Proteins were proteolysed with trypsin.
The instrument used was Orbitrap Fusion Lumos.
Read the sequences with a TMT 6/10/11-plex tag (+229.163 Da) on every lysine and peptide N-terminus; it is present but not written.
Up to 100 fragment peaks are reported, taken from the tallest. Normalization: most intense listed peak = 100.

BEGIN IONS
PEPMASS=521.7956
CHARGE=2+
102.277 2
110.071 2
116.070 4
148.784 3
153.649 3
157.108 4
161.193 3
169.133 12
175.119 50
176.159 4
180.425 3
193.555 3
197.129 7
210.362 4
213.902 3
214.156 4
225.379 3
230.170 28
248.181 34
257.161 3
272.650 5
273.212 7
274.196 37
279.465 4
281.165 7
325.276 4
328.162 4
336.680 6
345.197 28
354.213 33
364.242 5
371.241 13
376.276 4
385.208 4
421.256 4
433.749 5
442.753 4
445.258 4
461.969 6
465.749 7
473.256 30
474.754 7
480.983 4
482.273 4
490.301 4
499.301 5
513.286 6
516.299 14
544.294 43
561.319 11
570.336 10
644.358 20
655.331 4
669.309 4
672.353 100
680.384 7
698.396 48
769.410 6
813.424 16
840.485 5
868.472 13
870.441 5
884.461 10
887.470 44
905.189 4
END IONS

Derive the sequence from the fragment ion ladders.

Neutral precursor mass: 1041.577 Da, from m/z 521.7956 at charge 2+.

With water plus a proton (19.018) as the starting point, the y ladder from the C-terminus reads:
y1 175.119: +156.101 = R
y3 371.241: +196.122 = possibly P + V (order not shown)
y4 499.301: +128.060 = Q
y5 570.336: +71.035 = A
y6 698.396: +128.060 = Q
Interval from the last y ion to the full peptide (MH+): 344.19 = D with the terminal +229.16

b ladder, starting at 1.007 for a proton, read from the N-terminus:
b1 345.197: +344.190 = D with the terminal +229.16
b2 473.256: +128.059 = Q
b3 544.294: +71.038 = A
b4 672.353: +128.059 = Q
b5 769.410: +97.057 = P
b6 868.472: +99.062 = V
MH+ - H2O - last b ion: 156.10 = R

Matched to DQAQPVR, 1041.577 Da calc.

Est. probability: 0.99
Peaks accounted for: {"672.353": "b(4)", "175.119": "y(1)", "698.396": "y(6)", "544.294": "b(3)", "354.213": "y(3)-NH3", "473.256": "b(2)", "345.197": "b(1)", "230.170": "cleaved tag", "644.358": "a(4)", "516.299": "a(3)", "371.241": "y(3)", "868.472": "b(6)", "169.133": "internal-PV-CO", "570.336": "y(5)", "197.129": "internal-PV", "513.286": "parent-NH3^2+", "769.410": "b(5)", "499.301": "y(4)", "655.331": "b(4)-NH3", "328.162": "internal-QAQ", "445.258": "a(2)", "157.108": "y(1)-H2O", "482.273": "y(4)-NH3", "257.161": "y(2)-NH3"}